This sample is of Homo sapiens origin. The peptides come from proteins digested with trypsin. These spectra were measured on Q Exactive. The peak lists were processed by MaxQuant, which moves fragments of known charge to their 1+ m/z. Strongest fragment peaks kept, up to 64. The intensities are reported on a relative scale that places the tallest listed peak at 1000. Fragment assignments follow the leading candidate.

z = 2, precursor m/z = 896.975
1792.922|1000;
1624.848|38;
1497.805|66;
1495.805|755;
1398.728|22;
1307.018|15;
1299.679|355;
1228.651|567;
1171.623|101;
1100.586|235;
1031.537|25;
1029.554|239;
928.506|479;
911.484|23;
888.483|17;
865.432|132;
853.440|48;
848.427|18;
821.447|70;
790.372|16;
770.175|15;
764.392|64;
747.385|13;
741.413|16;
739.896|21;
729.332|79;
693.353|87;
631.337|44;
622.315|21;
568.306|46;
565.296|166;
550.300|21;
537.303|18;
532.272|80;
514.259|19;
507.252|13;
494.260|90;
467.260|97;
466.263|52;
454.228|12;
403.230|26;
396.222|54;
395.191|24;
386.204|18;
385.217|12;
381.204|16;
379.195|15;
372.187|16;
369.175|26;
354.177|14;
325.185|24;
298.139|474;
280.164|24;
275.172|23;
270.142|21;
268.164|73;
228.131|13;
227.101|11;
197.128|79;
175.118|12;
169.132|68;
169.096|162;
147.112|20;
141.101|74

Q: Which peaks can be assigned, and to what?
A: 141.101 (a2); 147.112 (y1); 169.096 (b2); 169.132 (int PV-CO); 197.128 (int PV); 227.101 (int EP); 228.131 (int VAG); 268.164 (int PVA); 270.142 (a3); 275.172 (y2); 298.139 (b3); 325.185 (int PVAG); 385.217 (y3-H2O); 386.204 (y3-NH3); 395.191 (b4); 396.222 (int PVAGA); 403.230 (y3); 466.263 (a5); 467.260 (int PVAGAA); 494.260 (b5); 514.259 (y4-H2O); 532.272 (y4); 537.303 (a6); 565.296 (b6); 622.315 (b7); 631.337 (y5); 693.353 (b8); 739.896 (y15-NH3 2+); 764.392 (b9); 865.432 (b10); 911.484 (y8-NH3); 928.506 (y8); 1029.554 (y9); 1100.586 (y10); 1171.623 (y11); 1228.651 (y12); 1299.679 (y13); 1495.805 (y15); 1624.848 (y16)

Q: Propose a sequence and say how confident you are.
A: PAEPVAGAATPSLVEQQK (0.99)

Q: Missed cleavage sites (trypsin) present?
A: Count: 0.

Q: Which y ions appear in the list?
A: y1, y2, y3, y4, y5, y8, y9, y10, y11, y12, y13, y15 and y16.